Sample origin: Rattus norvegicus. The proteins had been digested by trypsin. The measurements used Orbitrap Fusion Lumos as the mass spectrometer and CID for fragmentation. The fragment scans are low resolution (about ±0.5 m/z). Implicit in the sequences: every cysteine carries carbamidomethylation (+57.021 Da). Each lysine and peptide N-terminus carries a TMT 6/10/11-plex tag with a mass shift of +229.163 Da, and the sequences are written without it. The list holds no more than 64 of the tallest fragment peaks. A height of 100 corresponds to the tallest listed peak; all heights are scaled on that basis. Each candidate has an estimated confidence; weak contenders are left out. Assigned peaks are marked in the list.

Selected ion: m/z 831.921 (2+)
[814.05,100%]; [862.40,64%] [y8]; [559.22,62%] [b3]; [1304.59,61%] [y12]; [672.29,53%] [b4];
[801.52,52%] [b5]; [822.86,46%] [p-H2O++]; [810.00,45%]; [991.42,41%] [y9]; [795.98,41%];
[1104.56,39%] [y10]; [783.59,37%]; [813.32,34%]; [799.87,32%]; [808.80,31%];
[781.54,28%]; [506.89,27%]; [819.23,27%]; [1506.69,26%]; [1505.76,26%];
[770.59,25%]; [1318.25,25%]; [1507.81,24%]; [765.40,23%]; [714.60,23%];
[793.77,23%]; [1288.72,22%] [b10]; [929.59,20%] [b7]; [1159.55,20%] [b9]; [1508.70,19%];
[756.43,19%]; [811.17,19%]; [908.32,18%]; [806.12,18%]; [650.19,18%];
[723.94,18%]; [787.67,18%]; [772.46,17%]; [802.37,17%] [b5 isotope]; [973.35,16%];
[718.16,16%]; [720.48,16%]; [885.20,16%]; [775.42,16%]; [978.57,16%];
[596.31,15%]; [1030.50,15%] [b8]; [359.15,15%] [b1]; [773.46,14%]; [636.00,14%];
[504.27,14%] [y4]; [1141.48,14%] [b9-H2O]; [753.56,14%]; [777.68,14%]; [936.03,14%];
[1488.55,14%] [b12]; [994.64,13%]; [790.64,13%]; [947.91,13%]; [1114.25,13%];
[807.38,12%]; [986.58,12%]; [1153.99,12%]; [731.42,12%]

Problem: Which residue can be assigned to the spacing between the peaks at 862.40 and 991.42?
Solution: The spacing of 129.02 matches glutamate (E), whose residue mass is 129.04.

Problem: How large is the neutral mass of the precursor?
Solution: From (m/z − 1.00728) × 2 we get 1661.827 Da.

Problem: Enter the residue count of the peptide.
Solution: Residue count: 13.

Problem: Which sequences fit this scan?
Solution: EAELEGATEETVR [99%]

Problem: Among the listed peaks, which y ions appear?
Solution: y4, y8, y9, y10 and y12.